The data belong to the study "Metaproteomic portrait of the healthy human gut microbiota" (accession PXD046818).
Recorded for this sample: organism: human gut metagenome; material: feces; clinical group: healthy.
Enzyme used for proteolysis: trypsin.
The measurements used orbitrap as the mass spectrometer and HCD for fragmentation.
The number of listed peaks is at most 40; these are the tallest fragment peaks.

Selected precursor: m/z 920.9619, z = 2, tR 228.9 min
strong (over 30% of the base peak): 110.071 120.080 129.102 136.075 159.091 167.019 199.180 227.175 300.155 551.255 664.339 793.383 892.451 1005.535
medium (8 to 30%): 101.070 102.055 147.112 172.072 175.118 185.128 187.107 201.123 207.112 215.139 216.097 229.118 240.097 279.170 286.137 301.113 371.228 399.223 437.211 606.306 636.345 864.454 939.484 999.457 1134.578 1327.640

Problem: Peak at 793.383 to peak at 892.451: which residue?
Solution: The residue mass of valine (V) is 99.068, which matches the gap of 99.068.

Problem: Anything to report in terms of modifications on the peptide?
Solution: No.

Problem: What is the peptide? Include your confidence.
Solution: LGEHNIEVLEGNEQFI 0.99

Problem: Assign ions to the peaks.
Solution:
  101.070 immonium Q
  102.055 immonium E
  110.071 immonium H
  120.080 immonium F
  172.072 GN internal
  201.123 EV-CO internal
  229.118 EV internal
  279.170 y2+
  300.155 b3+
  301.113 EGN internal
  399.223 VLEG internal
  437.211 b4+
  551.255 b5+
  636.345 a6+
  664.339 b6+
  793.383 b7+
  864.454 a8+
  892.451 b8+
  1005.535 b9+
  1134.578 b10+

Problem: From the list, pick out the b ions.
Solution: b3, b4, b5, b6, b7, b8, b9 and b10.

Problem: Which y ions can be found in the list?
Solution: y2.

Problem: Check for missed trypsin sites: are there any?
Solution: None present.

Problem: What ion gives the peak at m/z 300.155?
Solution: At m/z 300.155: b3+, corresponding to the first 3 residues (LGE), charge 1+.